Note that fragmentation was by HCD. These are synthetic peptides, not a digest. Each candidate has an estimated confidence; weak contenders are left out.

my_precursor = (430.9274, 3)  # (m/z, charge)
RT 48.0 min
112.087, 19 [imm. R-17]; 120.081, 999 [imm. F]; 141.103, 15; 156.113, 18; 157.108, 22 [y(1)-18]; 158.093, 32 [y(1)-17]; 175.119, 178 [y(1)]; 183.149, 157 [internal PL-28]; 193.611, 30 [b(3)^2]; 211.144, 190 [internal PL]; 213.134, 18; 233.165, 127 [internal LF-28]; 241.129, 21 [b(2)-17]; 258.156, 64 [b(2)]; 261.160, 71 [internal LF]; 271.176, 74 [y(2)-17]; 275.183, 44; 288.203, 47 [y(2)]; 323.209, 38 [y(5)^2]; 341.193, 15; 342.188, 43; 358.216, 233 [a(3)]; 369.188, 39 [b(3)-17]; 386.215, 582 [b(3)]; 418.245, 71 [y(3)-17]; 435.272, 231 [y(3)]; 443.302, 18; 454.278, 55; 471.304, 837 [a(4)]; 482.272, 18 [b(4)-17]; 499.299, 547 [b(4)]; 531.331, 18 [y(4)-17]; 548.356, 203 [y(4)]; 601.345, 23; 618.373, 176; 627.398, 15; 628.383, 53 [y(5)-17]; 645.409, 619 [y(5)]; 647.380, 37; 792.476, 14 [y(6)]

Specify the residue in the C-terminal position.
Arginine, written R.

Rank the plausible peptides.
RTQLFPLFIR (prob. 0.99)

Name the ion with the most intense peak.
Ion: imm. F. m/z: 120.081. Corresponds to the immonium ion of phenylalanine.

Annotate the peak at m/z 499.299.
m/z 499.299 = b(4); the first 4 residues (RTQL), charge 1+.

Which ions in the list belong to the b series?
b2, b3 and b4.

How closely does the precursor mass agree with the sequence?
Error in ppm: -0.4 (calculated m/z 430.9276).